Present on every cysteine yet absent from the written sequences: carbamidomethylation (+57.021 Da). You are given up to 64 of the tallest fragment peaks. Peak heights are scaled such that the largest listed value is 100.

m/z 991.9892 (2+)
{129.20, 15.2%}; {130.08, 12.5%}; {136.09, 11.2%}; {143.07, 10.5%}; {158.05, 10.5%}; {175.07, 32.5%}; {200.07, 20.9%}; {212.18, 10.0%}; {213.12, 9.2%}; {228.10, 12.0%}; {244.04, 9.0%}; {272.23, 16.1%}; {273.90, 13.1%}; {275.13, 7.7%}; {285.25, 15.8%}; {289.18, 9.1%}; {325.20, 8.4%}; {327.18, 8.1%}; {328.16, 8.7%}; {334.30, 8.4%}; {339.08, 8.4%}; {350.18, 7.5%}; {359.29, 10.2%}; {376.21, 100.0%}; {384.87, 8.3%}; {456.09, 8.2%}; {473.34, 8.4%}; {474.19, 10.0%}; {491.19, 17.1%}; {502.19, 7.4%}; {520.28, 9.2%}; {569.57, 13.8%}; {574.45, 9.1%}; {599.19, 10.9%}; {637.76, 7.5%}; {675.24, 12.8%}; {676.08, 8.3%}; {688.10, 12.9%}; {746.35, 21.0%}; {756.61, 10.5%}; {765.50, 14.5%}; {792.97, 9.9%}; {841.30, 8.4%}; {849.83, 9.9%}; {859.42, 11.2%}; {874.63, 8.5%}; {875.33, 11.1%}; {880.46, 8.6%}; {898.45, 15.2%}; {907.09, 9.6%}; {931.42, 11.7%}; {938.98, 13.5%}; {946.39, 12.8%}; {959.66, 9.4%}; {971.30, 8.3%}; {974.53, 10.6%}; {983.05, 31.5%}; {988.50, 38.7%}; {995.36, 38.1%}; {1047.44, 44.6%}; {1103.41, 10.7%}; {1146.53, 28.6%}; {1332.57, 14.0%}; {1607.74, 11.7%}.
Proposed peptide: LTSEGYSVVTAESGQEGLR (confident)
Modified residues: none
Matched intensity: 27%
Backbone bonds with an ion: 9 of 18
Precursor neutral mass: 1981.964 Da
Order not shown by the fragments: L1-S3, E4-Y6, S7-V8, S13-Q15, E16-L18
Ions assigned:
136.09: Y immonium
158.05: y1-NH3
175.07: y1
327.18: y3-H2O
328.16: y3-NH3
474.19: y4
746.35: y7
841.30: y16++
875.33: y8
946.39: y9
983.05: p-H2O++
1047.44: y10
1146.53: y11
1332.57: y13

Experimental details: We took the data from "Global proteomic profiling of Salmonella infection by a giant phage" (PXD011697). The sample was obtained from Salmonella phage SPN3US. Experimental condition: material: cells; medium: M9CA medium with glucose. The peptides result from digestion with trypsin. What were the spectra measured on? Orbitrap Fusion Lumos. Fragment masses are of low resolution, good to about 0.5 m/z.